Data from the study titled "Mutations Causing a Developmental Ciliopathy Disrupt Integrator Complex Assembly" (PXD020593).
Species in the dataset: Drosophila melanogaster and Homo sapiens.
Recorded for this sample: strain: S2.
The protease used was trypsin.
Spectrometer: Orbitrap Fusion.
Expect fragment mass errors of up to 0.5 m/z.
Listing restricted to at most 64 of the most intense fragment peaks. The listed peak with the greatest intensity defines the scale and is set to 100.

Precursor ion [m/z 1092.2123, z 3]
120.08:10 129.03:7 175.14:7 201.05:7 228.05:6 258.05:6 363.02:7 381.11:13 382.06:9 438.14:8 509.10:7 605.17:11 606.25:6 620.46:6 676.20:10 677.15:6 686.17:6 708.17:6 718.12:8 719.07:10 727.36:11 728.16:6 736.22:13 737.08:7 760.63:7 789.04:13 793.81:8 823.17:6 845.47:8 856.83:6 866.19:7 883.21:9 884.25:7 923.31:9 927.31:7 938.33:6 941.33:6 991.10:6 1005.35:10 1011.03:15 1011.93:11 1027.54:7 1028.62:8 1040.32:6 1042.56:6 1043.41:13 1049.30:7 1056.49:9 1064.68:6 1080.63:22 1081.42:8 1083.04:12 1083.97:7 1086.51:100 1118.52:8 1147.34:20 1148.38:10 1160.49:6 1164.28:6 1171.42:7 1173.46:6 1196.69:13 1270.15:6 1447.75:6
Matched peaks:
120.08  imm(F)
175.14  y(1)
363.02  b(3)-H2O
381.11  b(3)
438.14  b(4)
509.10  b(5)
605.17  y(6)
676.20  y(7)
686.17  b(13)++
718.12  b(7)-H2O
719.07  b(7)-NH3
736.22  b(7)
737.08  b(7) 13C
789.04  y(15)++
793.81  b(15)++
823.17  y(8)
845.47  y(16)++
866.19  b(8)-NH3
883.21  b(8)
923.31  b(9)-NH3
1011.03  y(29)+++
1049.30  y(30)+++
1064.68  b(20)++
1083.04  y(20)++
1086.51  precursor-H2O+++
1118.52  y(21)++
1147.34  y(11)
1148.38  y(11) 13C
1196.69  y(23)++
1270.15  y(24)++
1447.75  y(28)++
Best candidate: ENHGANIFGVAFNTLLGKDEPQVFATAGSNR
Confidence in the match: near certain
Modifications: none; Chemical formula: C144H220N42O46; Calculated monoisotopic mass: 3273.6167 Da; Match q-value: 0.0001; Source protein: Polycomb protein esc (esc, Q24338); Position in protein: 70-100; Precursor neutral mass: 3273.615 Da; Residues the ladder does not order: N6-I7, G9-V10, F12-N13, T14-L15, G17-E20, P21-V23, T26-N30